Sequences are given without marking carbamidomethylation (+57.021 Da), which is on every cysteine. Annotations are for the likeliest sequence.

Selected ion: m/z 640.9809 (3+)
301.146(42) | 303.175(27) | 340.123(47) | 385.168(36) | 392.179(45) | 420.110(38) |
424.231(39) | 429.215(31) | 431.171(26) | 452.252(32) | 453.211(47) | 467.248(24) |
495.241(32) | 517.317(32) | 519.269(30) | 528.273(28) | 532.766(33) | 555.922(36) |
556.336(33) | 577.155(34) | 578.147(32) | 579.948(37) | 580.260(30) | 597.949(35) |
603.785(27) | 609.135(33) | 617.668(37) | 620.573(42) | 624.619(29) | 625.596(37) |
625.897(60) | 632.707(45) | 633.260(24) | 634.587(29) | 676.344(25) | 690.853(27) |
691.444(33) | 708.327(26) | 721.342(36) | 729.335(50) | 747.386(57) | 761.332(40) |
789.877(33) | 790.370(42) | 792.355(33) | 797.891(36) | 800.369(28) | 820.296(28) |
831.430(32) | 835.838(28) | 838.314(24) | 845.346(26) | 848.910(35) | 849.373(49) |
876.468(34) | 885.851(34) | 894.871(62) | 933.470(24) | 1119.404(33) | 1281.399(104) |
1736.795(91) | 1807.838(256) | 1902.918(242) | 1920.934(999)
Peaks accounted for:
676.344  y5+
747.386  y6+ +A
721.342  y13++
789.877  y14++ +H
1736.795  y16+ +SA
1807.838  y17+ +A
495.241  b10++
429.215  y7-H2O++
519.269  b6-H2O+
1920.934  precursor+
Top hit: IASAHGHLSN[+0.9840]GQACDLLR
Match confidence: medium
Observed mass: 1919.921 Da

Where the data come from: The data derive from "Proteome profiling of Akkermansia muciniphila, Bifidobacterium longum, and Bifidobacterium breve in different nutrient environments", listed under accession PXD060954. Derived from Akkermansia muciniphila ATCC BAA-835. Conditions of this sample: strain: ATCC BAA-835; treatment: monoculture; medium: BHI base medium; material: cell pellet; time: 24 h. Enzyme: trypsin. For these measurements the instrument was timsTOF Pro.